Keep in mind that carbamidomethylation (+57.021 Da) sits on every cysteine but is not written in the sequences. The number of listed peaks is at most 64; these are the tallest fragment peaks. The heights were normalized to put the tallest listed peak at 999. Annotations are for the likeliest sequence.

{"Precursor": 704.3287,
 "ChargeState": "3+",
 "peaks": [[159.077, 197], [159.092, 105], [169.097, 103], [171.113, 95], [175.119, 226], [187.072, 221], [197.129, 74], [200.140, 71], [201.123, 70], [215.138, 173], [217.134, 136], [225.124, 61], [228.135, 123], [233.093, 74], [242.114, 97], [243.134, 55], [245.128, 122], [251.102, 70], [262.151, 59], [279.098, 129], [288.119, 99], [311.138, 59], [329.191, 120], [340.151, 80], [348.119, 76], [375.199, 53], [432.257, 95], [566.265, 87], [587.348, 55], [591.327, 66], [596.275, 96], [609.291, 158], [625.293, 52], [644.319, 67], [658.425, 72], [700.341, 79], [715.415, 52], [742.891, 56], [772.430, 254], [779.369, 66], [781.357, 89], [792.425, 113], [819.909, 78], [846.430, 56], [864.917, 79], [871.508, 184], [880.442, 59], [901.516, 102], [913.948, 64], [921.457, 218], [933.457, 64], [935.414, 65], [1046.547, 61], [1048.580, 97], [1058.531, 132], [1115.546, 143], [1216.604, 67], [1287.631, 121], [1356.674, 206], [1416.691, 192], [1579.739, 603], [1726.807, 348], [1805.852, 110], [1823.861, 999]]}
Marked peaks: 175.119 y1 +R; 792.425 y6; 1058.531 y8 +HE; 1115.546 y9 +G; 1216.604 y10 +T; 1287.631 y11 +A; 644.319 y11(2+); 1579.739 y13 +YE; 1726.807 y14 +F; 1823.861 y15 +P; 187.072 b2 +DA; 288.119 b3 +T; 1805.852 y15-H2O; 159.077 a2; 215.138 int. EI-CO; 217.134 int. PF-CO; 225.124 int. EI-H2O; 243.134 int. EI; 245.128 int. PF; 311.138 int. FY
Plausible peptides:
  DATPFYEATGHEIEVFER [99%]
Modifications: none
Formula: C95H135N23O32
Calculated mass: 2109.9643 Da
Matched intensity: 49%
Backbone bonds with an ion: 10 of 17
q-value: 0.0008

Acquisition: The sample under study is from Pseudomonas aeruginosa BWHPSA046. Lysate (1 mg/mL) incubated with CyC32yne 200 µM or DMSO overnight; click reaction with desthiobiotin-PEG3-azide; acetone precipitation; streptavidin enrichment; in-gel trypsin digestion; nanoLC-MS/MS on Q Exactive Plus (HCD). Enzyme used for proteolysis: trypsin. Source instrument: Q Exactive Plus. These are deconvoluted peaks, so an ion of higher charge, the precursor included, can appear at its 1+ m/z.